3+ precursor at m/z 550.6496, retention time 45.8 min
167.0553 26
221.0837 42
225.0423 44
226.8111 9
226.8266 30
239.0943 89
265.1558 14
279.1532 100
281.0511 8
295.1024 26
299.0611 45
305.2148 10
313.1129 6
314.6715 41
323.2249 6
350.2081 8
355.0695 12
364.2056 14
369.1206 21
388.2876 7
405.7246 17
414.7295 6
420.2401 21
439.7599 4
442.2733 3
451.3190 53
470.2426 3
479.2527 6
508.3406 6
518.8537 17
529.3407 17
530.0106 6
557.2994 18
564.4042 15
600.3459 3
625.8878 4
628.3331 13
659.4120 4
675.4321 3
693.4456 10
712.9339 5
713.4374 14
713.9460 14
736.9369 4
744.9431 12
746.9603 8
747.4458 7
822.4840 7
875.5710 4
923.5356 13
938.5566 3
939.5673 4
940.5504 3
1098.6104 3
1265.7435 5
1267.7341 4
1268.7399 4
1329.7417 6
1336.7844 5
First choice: [TMTpro]-N[Deamidated]HAVTEEIK[TMTpro] (near certain, 99%)
Modifications: a TMTpro tag on the N-terminus, deamidation on N1 and a TMTpro tag on K9
Monoisotopic mass: 1648.9281 Da
Precursor mass error: -0.7 ppm
Bond coverage: 8 of 8
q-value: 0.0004
Measured neutral mass: 1648.927 Da
Marked peaks:
167.0553 26 unassigned
221.0837 42 unassigned
225.0423 44 unassigned
226.8111 9 unassigned
226.8266 30 unassigned
239.0943 89 unassigned
265.1558 14 unassigned
279.1532 100 b2^2
281.0511 8 unassigned
295.1024 26 unassigned
299.0611 45 unassigned
305.2148 10 intact tag
313.1129 6 unassigned
314.6715 41 b3^2
323.2249 6 unassigned
350.2081 8 unassigned
355.0695 12 unassigned
364.2056 14 b4^2
369.1206 21 unassigned
388.2876 7 unassigned
405.7246 17 b5-H2O^2
414.7295 6 b5^2
420.2401 21 b1
439.7599 4 unassigned
442.2733 3 unassigned
451.3190 53 y1
470.2426 3 b6-H2O^2
479.2527 6 b6^2
508.3406 6 unassigned
518.8537 17 unassigned
529.3407 17 unassigned
530.0106 6 unassigned
557.2994 18 b2
564.4042 15 y2
600.3459 3 a3
625.8878 4 unassigned
628.3331 13 b3
659.4120 4 unassigned
675.4321 3 y3-H2O
693.4456 10 y3
712.9339 5 unassigned
713.4374 14 unassigned
713.9460 14 unassigned
736.9369 4 unassigned
744.9431 12 unassigned
746.9603 8 unassigned
747.4458 7 unassigned
822.4840 7 y4
875.5710 4 unassigned
923.5356 13 y5
938.5566 3 unassigned
939.5673 4 unassigned
940.5504 3 unassigned
1098.6104 3 unassigned
1265.7435 5 unassigned
1267.7341 4 unassigned
1268.7399 4 unassigned
1329.7417 6 unassigned
1336.7844 5 unassigned

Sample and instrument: Protein digestion was performed with trypsin. Instrument: Orbitrap Fusion Lumos.